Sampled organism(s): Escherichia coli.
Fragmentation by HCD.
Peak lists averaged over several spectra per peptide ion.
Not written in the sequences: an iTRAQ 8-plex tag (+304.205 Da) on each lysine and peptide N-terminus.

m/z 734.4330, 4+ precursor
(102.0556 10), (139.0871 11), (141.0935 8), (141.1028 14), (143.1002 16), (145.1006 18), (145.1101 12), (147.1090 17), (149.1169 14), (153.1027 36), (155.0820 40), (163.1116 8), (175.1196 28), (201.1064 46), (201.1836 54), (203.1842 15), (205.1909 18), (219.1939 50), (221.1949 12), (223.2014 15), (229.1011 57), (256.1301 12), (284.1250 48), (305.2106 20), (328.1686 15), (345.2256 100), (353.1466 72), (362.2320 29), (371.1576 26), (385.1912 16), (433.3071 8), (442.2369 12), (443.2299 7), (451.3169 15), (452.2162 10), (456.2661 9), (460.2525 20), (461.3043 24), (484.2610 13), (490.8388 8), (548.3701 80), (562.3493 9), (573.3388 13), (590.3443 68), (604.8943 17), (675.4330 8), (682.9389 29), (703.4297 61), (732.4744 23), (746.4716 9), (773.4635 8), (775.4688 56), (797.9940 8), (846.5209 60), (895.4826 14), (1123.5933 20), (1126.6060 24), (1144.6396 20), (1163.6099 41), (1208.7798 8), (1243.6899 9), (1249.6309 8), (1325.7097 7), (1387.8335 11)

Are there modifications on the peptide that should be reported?
Negative.

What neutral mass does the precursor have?
Taking the proton mass 1.00728 off the m/z and then multiplying by 4 gives 2933.703 Da.

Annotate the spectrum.
548.3701 = y2 | 590.3443 = b3 | 703.4297 = b4 | 846.5209 = y10²⁺ | 284.1250 = int(PGE) | 362.2320 = b1 | 682.9389 = y7²⁺ | 371.1576 = int(PGES) | 1126.6060 = b9-H2O | 461.3043 = b2 | 732.4744 = y8²⁺ | 305.2106 = intact tag | 604.8943 = y5²⁺ | 385.1912 = int(PMVG) | 451.3169 = y1 | 328.1686 = int(VPM) | 484.2610 = int(PMVGV) | 102.0556 = imm(E) | 1243.6899 = b10 | 562.3493 = a3 | 1208.7798 = y5 | 797.9940 = y9²⁺ | 433.3071 = a2 | 490.8388 = y3²⁺ | 675.4330 = a4

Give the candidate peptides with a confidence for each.
GVELAPGESVPMVGVVEKPK
Reliability: 0.99
Alternatives: none close

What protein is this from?
UTP--glucose-1-phosphate uridylyltransferase (galU, P0AEP3), residues 185 to 204.

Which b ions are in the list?
b1, b2, b3, b4 and b10.

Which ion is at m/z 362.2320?
The annotation at m/z 362.2320 is b1, which stands for the first residue (G), charge 1+.

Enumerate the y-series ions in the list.
y1, y2, y3, y5, y7, y8, y9 and y10.